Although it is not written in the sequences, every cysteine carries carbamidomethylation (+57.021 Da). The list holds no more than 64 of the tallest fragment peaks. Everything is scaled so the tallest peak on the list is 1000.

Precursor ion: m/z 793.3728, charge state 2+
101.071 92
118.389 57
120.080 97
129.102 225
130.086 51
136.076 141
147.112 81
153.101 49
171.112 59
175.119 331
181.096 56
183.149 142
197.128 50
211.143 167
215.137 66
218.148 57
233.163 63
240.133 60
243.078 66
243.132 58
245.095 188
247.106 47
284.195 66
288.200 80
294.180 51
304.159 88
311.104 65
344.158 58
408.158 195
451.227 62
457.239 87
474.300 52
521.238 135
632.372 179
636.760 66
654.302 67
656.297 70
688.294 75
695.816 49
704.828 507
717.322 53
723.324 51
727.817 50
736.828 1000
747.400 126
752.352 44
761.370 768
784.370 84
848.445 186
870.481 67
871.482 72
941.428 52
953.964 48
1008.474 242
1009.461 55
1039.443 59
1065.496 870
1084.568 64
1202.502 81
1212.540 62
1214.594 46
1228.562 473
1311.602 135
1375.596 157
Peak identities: 120.080 -> immonium F, 175.119 -> y1, 183.149 -> a2, 211.143 -> b2, 288.200 -> y2, 311.104 -> int(M(+31.99)F), 408.158 -> int(PM(+31.99)F), 474.300 -> y4, 521.238 -> b4, 632.372 -> y6, 688.294 -> y12^2+, 727.817 -> y13-H2O^2+, 736.828 -> y13^2+, 747.400 -> y7, 784.370 -> parent-H2O^2+, 848.445 -> y8, 1008.474 -> y9, 1065.496 -> y10, 1375.596 -> y12
Proposed peptide: LPM(+31.99)FGCTDSASVLR
Reliability: 85%
Could also be: none of these - 15%
Modifications: dioxidation on M3
Bonds covered: 10 of 13
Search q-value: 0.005
Order taken from the database: M3-F4, S9-A10, S11-V12

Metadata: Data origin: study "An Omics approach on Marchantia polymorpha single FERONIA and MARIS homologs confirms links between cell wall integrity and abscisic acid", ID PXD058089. Sample organism: Marchantia polymorpha. Conditions of this sample: run type: fraction series; material: thallus with rhizoids; pooled conditions: Tak-1, Tak-2, Mpfer-1, Mpmri-1; extract: strong cation exchange fractionation; fraction: SCX fraction 7. Proteolysis was carried out with trypsin. How were the spectra acquired? On Q Exactive Plus, using HCD.